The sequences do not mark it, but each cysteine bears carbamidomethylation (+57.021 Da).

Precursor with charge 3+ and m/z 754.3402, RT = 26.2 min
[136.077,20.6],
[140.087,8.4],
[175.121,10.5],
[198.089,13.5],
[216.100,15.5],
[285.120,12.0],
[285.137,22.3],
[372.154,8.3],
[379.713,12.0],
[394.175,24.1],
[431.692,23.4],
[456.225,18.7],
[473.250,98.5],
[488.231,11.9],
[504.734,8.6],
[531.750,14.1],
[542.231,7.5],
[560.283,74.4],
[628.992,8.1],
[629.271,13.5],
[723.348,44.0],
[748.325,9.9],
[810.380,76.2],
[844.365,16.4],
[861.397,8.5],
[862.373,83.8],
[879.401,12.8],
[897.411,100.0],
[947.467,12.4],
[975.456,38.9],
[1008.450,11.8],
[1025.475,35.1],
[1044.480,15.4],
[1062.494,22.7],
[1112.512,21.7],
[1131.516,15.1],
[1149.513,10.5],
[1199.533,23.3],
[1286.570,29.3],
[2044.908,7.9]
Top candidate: HFTSSSTGGLSSSQSSYSPSNR
Chance of being right: 0.99
Modified residues: none
Molecular formula: C92H141N29O38
Precursor mass error: -0.2 ppm
Explained intensity: 91%
Bonds covered: 13 of 21
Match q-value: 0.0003
Neutral mass: 2259.999 Da
Assigned peaks:
- 897.411: y8
- 473.250: y4
- 862.373: b9
- 810.380: y7
- 560.283: y5
- 723.348: y6
- 975.456: b10
- 1025.475: y9
- 1286.570: y12
- 394.175: b8-H2O++
- 431.692: b9++
- 1199.533: y11
- 1062.494: b11
- 285.137: b2
- 1112.512: y10
- 136.077: imm Y
- 456.225: y4-NH3
- 844.365: b9-H2O
- 216.100: internal SQ
- 1044.480: b11-H2O
- 1131.516: b12-H2O
- 531.750: b11++
- 198.089: internal SQ-H2O
- 629.271: b6-H2O
- 879.401: y8-H2O
- 947.467: a10
- 488.231: b10++
- 1008.450: y9-NH3
- 175.121: y1
- 748.325: b7

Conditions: Digestion was done with trypsin. Data were collected with HCD fragmentation on Orbitrap Exploris 480.